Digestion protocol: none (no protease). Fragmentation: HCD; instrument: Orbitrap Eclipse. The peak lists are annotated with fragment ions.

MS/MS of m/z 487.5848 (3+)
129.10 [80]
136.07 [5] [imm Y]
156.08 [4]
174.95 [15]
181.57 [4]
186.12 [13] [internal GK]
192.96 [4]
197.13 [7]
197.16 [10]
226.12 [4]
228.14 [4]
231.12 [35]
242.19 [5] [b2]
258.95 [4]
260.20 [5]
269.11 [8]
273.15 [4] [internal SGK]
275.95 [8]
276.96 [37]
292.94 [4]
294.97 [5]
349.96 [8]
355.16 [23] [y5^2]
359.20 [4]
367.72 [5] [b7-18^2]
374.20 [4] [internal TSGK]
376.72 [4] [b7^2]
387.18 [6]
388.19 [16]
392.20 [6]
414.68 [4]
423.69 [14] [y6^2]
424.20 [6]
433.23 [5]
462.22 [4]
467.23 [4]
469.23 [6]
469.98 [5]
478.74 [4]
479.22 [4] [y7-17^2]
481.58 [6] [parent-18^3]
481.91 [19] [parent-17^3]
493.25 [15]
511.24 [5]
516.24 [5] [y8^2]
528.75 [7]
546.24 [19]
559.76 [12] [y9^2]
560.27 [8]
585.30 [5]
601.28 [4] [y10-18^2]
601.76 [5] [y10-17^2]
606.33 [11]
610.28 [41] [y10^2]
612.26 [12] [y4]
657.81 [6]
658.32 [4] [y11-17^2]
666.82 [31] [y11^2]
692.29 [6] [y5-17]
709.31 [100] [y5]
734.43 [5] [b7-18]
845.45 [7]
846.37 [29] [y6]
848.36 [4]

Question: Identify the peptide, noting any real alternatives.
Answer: KLTSGKHPNC[+57.0215]RY
Confidence: 0.99

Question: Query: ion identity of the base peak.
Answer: The ion y5 accounts for m/z 709.31: the last 5 residues (PNCRY), charge 1+.

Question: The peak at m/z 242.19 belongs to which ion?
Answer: At m/z 242.19: b2, corresponding to the first 2 residues (KL), charge 1+.

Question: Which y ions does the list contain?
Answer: y4, y5, y6, y8, y9, y10 and y11.

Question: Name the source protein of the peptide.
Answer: Ribonuclease 7 (RNASE7, Q9H1E1), residues 110 to 121.